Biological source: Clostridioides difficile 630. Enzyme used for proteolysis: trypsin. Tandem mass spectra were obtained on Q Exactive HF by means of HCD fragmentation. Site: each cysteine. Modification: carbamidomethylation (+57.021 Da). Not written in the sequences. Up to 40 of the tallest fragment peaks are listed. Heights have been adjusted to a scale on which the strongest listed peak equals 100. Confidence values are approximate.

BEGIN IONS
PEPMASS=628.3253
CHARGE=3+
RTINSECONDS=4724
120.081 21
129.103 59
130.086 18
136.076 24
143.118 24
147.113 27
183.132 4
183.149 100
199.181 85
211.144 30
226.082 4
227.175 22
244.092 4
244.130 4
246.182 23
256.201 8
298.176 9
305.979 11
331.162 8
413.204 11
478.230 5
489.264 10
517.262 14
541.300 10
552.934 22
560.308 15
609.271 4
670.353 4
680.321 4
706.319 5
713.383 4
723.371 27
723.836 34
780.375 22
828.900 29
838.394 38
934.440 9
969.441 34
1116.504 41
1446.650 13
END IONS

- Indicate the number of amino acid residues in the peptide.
  16 amino acid residues.

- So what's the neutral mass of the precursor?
  That works out to 1881.954 Da: (m/z − 1.00728) × 3.

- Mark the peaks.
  [(183.15, "LP-CO internal"), (199.18, "a2"), (129.10, "y1-H2O"), (1116.50, "y9"), (838.39, "y7"), (723.84, "y12++"), (969.44, "y8"), (211.14, "LP internal"), (828.90, "y14++"), (723.37, "y6"), (147.11, "y1"), (136.08, "immonium Y"), (246.18, "y2"), (227.18, "b2"), (780.38, "y13++"), (552.93, "y14+++"), (120.08, "immonium F"), (130.09, "y1-NH3"), (560.31, "y5"), (1446.65, "y12"), (413.20, "PISD internal"), (541.30, "PISDK internal"), (489.26, "y4"), (298.18, "PIS internal"), (331.16, "SDK internal"), (478.23, "SDKF internal"), (244.13, "DK internal"), (226.08, "NE-H2O internal"), (680.32, "y11++"), (244.09, "NE internal")]

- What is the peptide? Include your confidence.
  1. ILPISDKFMDYANEVK	0.99